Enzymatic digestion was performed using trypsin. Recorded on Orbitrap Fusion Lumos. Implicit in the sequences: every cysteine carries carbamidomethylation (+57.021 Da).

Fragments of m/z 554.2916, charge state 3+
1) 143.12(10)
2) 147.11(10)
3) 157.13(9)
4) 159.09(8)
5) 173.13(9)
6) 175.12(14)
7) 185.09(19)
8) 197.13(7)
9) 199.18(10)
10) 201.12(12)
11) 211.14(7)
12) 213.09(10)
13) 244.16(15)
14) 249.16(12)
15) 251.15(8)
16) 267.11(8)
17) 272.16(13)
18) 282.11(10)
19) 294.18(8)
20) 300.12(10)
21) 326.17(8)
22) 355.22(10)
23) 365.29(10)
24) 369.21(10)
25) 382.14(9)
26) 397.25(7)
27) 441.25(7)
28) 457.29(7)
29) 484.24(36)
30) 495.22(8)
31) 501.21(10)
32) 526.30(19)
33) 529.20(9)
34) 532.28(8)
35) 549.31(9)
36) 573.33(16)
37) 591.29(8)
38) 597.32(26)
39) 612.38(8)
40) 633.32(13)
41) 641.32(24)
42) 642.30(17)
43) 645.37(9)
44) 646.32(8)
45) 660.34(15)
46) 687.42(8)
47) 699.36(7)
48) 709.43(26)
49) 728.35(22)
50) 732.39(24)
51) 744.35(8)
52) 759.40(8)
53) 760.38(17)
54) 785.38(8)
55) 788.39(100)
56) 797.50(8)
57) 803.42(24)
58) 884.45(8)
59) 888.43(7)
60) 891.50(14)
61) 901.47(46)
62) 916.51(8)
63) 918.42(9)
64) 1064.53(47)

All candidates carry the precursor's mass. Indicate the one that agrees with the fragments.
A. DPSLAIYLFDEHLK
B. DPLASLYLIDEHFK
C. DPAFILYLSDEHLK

Answer: A (DPSLAIYLFDEHLK). Number of matched b and y ions: 12 for A, 10 for B and 6 for C.

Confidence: 0.99
Peak annotations: 147.11: y1+ | 397.25: y3+ | 526.30: y4+ | 641.32: y5+ | 788.39: y6+ | 901.47: y7+ | 1064.53: y8+ | 213.09: b2+ | 300.12: b3+ | 484.24: b5+ | 597.32: b6+ | 760.38: b7+ | 884.45: y7-NH3+ | 282.11: b3-H2O+ | 185.09: a2+ | 732.39: a7+ | 173.13: SL-CO internal | 201.12: SL internal | 251.15: HL internal | 267.11: EH internal | 272.16: SLA internal | 369.21: PSLA internal | 495.22: DEHL internal | 529.20: FDEH internal